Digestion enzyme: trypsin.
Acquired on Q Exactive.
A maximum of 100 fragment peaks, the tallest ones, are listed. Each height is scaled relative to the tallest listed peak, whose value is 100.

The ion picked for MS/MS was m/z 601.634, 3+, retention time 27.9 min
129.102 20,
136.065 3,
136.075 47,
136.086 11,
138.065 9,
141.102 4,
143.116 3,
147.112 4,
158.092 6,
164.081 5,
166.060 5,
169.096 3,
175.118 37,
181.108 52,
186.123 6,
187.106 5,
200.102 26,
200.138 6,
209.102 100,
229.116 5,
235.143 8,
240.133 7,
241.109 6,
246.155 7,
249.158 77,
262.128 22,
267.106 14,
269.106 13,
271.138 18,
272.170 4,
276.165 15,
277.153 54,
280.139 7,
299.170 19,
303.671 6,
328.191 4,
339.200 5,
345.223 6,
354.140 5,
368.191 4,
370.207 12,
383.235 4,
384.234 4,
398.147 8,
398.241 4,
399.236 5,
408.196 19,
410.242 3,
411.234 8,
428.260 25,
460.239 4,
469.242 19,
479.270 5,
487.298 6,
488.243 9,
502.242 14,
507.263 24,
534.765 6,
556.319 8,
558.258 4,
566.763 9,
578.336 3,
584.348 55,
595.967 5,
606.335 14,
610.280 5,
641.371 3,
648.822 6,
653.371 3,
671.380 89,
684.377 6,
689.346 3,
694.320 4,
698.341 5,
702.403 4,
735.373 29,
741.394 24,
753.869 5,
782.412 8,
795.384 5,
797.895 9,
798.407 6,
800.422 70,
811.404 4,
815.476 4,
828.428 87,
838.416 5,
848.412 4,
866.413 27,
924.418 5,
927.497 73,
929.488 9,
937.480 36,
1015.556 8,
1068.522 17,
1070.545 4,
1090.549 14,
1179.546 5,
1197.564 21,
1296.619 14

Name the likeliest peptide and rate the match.
HAAQVVEMHESPAAVAR (secure)

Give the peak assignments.
PA-CO internal 141.102, y1-NH3 158.092, PA internal 169.096, y1 175.118, a2 181.108, AQ internal 200.102, b2 209.102, VE internal 229.116, PAA internal 240.133, MH-CO internal 241.109, y2 246.155, b3-H2O 262.128, HE internal 267.106, MH internal 269.106, AAQ internal 271.138, b3 280.139, AQV internal 299.170, b6^2 303.671, PAAV internal 339.200, y3 345.223, HES internal 354.140, b7^2 368.191, AAQV internal 370.207, EMH internal 398.147, y4-NH3 399.236, b4 408.196, y9-H2O^2 460.239, y9^2 469.242, a5 479.270, y5 487.298, b9^2 502.242, b5 507.263, y10^2 534.765, b10^2 566.763, a6 578.336, y6 584.348, b6 606.335, b11^2 610.280, y12^2 648.822, y7-H2O 653.371, y7 671.380, y13-H2O^2 689.346, b13^2 694.320, b7 735.373, y14-NH3^2 753.869, y8-H2O 782.412, y15^2 797.895, y8 800.422, a8 838.416, b8-H2O 848.412, b8 866.413, y9 937.480, y10 1068.522, y11-H2O 1179.546, y11 1197.564, y12 1296.619
Probable second peptide in the scan: IYVSGQQPGVR (2+, m/z 602.33): b2 277.153, y4 428.260, y5 556.319, y6 684.377, y7 741.394, y8 828.428, y9 927.497